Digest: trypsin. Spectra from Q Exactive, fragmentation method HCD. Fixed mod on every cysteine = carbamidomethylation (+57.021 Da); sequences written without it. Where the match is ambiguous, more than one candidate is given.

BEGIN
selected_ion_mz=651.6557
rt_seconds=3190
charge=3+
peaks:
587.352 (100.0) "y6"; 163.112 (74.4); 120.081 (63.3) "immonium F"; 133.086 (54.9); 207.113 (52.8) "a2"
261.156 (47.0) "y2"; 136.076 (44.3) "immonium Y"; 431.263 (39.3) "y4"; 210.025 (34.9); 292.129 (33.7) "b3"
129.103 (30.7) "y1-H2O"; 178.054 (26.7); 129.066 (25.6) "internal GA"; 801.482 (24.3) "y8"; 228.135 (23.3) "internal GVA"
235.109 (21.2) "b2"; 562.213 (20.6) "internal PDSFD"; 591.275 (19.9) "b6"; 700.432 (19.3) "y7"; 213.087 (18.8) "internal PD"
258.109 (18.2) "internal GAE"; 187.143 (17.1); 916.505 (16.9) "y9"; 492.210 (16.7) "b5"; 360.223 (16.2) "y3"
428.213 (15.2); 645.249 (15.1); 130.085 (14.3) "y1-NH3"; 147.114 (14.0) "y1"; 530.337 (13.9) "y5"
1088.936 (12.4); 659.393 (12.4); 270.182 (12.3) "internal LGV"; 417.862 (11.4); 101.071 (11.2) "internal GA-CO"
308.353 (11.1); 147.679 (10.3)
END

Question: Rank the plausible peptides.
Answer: AYGAEVPDSFDTLGVAVNK (high, 99%)